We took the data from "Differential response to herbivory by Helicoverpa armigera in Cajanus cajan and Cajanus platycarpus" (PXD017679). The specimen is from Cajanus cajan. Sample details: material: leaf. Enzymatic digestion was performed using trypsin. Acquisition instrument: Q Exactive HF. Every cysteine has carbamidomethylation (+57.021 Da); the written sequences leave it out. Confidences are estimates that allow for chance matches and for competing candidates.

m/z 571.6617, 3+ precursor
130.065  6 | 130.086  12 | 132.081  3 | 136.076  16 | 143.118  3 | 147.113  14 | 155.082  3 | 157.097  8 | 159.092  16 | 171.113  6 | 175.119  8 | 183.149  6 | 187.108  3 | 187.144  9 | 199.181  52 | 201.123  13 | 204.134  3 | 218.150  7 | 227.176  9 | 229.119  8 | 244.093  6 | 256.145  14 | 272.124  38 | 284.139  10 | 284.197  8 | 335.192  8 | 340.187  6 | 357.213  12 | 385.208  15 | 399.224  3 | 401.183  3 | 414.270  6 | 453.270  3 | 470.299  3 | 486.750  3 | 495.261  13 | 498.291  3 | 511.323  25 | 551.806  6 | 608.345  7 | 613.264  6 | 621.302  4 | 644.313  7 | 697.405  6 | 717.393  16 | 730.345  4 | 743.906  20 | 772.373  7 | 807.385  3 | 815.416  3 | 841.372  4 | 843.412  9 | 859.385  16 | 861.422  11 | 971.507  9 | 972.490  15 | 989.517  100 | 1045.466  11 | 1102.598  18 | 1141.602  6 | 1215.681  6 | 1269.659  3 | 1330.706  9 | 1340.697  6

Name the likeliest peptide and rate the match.
IIGVDLLPNRFEQAK
Certainty: 0.99
Competing matches: none found

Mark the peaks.
147.113  y1
218.150  y2
989.517  y8
495.261  y8++
1102.598  y9
551.806  y9++
1215.681  y10
608.345  y10++
1330.706  y11
743.906  y13++
227.176  b2
284.197  b3
498.291  b5
130.086  y1-NH3
201.123  y2-NH3
971.507  y8-H2O
972.490  y8-NH3
486.750  y8-NH3++
199.181  a2
470.299  a5
143.118  int IG-CO
157.097  int GV
171.113  int IG
229.119  int DL
272.124  int GVD
385.208  int IGVD
644.313  int PNRFE
772.373  int PNRFEQ

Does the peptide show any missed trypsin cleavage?
The chain stayed uncut after R10, which makes 1.

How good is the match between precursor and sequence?
The computed m/z is 571.6613; the error is therefore +0.7 ppm.

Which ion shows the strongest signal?
Assignment for m/z 989.517: y8, i.e. the last 8 residues (PNRFEQAK), charge 1+.